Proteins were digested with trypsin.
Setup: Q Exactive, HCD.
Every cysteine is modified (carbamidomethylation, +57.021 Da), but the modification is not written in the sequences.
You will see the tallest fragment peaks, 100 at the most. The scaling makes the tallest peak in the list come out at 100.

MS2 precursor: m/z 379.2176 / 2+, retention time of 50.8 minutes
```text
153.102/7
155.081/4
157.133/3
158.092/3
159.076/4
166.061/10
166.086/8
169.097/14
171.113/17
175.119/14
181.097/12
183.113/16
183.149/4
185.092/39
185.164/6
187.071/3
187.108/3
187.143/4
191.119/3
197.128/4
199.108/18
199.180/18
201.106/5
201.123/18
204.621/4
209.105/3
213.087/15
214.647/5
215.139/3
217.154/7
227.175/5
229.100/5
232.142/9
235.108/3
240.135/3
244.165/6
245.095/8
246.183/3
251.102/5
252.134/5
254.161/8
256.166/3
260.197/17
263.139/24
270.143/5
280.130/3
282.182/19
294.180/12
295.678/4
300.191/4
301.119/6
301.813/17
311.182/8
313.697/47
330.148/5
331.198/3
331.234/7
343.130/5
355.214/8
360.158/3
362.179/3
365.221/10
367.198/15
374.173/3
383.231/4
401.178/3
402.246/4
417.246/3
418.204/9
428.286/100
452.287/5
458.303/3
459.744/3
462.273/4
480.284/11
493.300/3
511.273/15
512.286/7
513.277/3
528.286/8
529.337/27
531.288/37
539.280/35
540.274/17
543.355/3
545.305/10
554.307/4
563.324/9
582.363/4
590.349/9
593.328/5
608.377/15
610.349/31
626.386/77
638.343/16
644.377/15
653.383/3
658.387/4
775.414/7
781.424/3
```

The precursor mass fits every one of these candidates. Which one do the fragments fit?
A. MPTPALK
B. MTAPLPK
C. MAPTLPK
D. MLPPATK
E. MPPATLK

A, namely MPTPALK.

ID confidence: 0.95
Fragment ions: a2 at 201.106 | y4(2+) at 214.647 | b2 at 229.100 | int(TPA-H2O) at 252.134 | y5-H2O(2+) at 256.166 | y2 at 260.197 | int(TPA) at 270.143 | int(PAL) at 282.182 | y6(2+) at 313.697 | b3 at 330.148 | y3 at 331.234 | int(PTPA) at 367.198 | int(TPAL) at 383.231 | y4 at 428.286 | int(PTPAL) at 480.284 | y5 at 529.337 | y6-H2O at 608.377 | y6 at 626.386